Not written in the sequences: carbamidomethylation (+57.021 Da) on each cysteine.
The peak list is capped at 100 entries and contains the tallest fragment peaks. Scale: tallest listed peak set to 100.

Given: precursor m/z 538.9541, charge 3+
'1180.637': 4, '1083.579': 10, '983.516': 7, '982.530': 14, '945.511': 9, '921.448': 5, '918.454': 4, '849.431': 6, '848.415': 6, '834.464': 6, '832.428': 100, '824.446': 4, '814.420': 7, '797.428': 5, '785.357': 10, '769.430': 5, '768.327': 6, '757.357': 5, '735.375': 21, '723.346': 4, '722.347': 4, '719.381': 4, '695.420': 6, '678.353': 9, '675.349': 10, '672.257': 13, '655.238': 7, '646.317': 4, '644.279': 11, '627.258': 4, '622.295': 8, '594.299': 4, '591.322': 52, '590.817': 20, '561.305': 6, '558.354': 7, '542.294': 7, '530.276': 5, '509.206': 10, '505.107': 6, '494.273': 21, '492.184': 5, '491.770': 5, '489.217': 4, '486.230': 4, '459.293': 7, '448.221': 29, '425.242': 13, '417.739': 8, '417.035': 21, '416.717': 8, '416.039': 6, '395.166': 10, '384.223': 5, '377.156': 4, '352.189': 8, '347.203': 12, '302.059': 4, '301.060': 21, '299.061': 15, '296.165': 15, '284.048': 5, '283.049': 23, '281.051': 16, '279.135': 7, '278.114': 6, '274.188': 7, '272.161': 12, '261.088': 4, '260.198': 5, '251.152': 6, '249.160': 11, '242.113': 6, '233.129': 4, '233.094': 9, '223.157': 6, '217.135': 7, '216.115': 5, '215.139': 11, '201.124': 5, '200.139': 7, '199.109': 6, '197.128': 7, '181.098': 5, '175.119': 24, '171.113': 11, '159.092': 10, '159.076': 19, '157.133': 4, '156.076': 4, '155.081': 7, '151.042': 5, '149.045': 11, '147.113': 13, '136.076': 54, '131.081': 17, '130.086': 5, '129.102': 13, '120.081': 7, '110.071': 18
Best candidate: SAIYPTSAEHVGAALK - 0.99
PTMs: none; Formula: C72H115N19O23; Precursor mass error: -0.5 ppm; Bond coverage: 9 of 15; Source protein: Mitochondrial peptide methionine sulfoxide reductase (MSRA, P54149); Protein positions: 157-172; Measured neutral mass: 1613.840 Da; Order not fixed by the main ion series: S1-A2, S7-E9, H10-V11, G12-A14
Fragment assignments: 110.071 (Imm-H), 129.102 (y1-H2O), 130.086 (y1-NH3), 131.081 (a2), 136.076 (Imm-Y), 147.113 (y1), 159.076 (b2), 260.198 (y2), 272.161 (b3), 459.293 (y5), 491.770 (y10 2+), 542.294 (y11 2+), 590.817 (y12 2+), 695.420 (y7), 982.530 (y10), 1083.579 (y11), 1180.637 (y12)

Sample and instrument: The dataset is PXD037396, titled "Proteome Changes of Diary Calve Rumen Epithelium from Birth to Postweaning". Taxonomy: Bos taurus. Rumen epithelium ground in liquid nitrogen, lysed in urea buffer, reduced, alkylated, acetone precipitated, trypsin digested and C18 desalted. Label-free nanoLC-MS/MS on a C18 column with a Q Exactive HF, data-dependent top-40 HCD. Sample details: strain: Holstein; material: rumen epithelium. Protease used: trypsin. Instrument: Q Exactive HF (fragmentation by HCD).